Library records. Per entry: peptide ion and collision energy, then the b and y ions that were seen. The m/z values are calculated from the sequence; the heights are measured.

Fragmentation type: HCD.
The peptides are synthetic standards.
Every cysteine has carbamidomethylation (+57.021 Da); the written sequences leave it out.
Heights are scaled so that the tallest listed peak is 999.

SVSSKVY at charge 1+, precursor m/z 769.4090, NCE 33
182.081 80 y1
187.108 350 b2
274.140 160 b3
361.172 120 b4
409.245 190 y3
489.267 380 b5
583.309 80 y5
588.335 999 b6

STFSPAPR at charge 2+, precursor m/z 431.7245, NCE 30
175.119 80 y1
189.087 230 b2
220.634 260 y4++
264.150 30 y5++
272.172 70 y2
336.155 30 b3
343.209 50 y3
440.262 999 y4
527.294 719 y5
674.362 799 y6

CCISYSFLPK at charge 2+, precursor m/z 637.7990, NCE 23
147.113 30 y1
244.166 699 y2
321.069 639 b2
357.250 100 y3
434.153 410 b3
504.318 40 y4
521.185 100 b4
557.784 60 y9++
591.350 170 y5
684.248 20 b5
754.413 210 y6
771.280 20 b6
841.445 999 y7
918.348 40 b7
954.529 769 y8
1031.432 120 b8
1114.560 70 y9

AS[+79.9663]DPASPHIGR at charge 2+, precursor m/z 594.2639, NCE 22
175.119 30 y1
232.140 130 y2
345.224 40 y3
354.070 30 b3
417.733 999 y8++
475.246 200 y9++
482.283 20 y4
558.745 20 y10++
579.336 470 y5
609.192 30 b6
666.368 190 y6
737.405 60 y7
834.458 240 y8
949.485 20 y9
956.387 30 b9

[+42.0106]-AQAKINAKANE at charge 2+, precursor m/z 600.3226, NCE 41
148.060 80 y1
242.114 999 b2
262.103 110 y2
313.151 300 b3
333.140 20 y3
441.246 30 b4
461.235 100 y4
469.775 20 b9++
532.273 50 y5
554.330 110 b5
646.315 50 y6
668.373 40 b6
739.410 40 b7
759.400 30 y7
887.495 30 y8
958.532 20 y9

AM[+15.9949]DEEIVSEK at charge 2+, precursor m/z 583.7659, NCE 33
147.113 170 y1
219.080 280 b2
276.155 90 y2
334.107 140 b3
363.187 629 y3
462.256 370 y4
463.149 40 b4
548.247 130 y9++
575.340 200 y5
592.192 60 b5
704.383 230 y6
705.276 30 b6
833.425 200 y7
948.452 999 y8
1095.487 20 y9